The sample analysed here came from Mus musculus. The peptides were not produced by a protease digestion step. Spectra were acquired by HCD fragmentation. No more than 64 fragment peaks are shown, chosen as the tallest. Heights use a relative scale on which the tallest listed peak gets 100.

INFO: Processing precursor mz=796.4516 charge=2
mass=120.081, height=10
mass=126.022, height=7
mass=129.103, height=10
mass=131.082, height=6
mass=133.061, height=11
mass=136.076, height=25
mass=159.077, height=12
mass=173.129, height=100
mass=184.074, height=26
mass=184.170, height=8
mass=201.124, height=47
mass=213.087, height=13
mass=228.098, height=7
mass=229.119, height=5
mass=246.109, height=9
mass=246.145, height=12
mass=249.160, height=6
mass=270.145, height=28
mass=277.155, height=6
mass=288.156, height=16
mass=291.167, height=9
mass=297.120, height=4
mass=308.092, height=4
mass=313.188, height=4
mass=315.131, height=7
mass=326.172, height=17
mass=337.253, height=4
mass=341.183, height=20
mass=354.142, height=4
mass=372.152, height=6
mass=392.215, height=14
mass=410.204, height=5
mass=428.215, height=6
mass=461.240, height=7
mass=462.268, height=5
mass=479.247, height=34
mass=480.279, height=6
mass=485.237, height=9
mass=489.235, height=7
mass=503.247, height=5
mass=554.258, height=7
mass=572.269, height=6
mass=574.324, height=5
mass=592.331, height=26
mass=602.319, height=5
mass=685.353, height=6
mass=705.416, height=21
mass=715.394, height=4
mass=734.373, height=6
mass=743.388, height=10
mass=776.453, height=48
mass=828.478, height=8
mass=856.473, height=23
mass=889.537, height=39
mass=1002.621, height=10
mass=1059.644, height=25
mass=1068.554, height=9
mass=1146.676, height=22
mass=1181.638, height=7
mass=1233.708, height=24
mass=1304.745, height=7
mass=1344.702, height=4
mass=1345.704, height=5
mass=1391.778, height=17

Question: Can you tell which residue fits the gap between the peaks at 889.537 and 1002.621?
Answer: The two peaks differ by 113.084; this matches leucine or isoleucine (L/I), residue mass 113.084.

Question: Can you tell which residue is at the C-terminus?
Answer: K, that is, lysine.

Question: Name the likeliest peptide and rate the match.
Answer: SISASSGLIALLSTGSK
Match probability: 0.99
Close rivals: nothing close

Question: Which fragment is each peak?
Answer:
y1-H2O: 129.103
int SA-CO: 131.082
int SA: 159.077
a2: 173.129
b2: 201.124
int SAS-H2O: 228.098
int SAS: 246.109
b3-H2O: 270.145
b3: 288.156
y3: 291.167
b4-H2O: 341.183
y4: 392.215
b5-H2O: 428.215
y5-H2O: 461.240
y5: 479.247
b7-H2O: 572.269
y6-H2O: 574.324
y6: 592.331
b8-H2O: 685.353
y7: 705.416
y8: 776.453
y9: 889.537
y10: 1002.621
y11: 1059.644
y12: 1146.676
y13: 1233.708
y14: 1304.745
y15: 1391.778

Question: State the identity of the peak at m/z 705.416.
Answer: mz=705.416; ion=y7; description=the last 7 residues (LLSTGSK), charge 1+

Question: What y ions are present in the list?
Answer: y3, y4, y5, y6, y7, y8, y9, y10, y11, y12, y13, y14 and y15.